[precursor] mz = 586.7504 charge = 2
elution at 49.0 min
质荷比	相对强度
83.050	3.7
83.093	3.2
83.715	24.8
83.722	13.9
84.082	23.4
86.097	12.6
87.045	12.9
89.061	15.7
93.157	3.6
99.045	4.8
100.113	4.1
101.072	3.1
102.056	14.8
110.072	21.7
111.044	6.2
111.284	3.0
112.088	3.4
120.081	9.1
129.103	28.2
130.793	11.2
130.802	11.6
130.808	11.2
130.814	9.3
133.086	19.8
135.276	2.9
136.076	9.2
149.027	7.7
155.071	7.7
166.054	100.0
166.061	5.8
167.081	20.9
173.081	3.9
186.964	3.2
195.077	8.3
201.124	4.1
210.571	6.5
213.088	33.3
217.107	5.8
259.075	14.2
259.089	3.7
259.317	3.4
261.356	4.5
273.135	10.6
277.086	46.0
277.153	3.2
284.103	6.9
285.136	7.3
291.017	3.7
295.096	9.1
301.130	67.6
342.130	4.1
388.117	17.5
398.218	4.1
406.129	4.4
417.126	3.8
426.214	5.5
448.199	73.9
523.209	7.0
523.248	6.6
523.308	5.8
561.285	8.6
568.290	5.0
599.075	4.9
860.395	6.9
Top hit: YHFISTEEM(+15.99), firm, 99%
Modifications: oxidation on M9 | Calculated monoisotopic mass: 1171.4856 Da | Mass error: +0.6 ppm | Intensity explained: 49% | Stretches of unproven order: Y1-H2, S5-E7
Fragment matches: 86.10 imm L/I, 102.06 imm E, 110.07 imm H, 120.08 imm F, 136.08 imm Y, 166.05 y1+, 201.12 int(IS), 273.14 a2+, 277.09 y2-H2O+, 285.14 int(HF), 295.10 y2+, 301.13 b2+, 398.22 int(HFI), 406.13 y3-H2O+, 448.20 b3+, 561.29 b4+, 860.40 b7-H2O+

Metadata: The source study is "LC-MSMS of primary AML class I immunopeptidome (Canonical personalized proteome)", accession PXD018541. The sample originates from Homo sapiens. Recorded for this sample: material: leukemic blasts; clinical group: acute myeloid leukemia; extract: MHC class I peptides. Measurement was carried out with no protease digestion. The measurements were made on Q Exactive HF.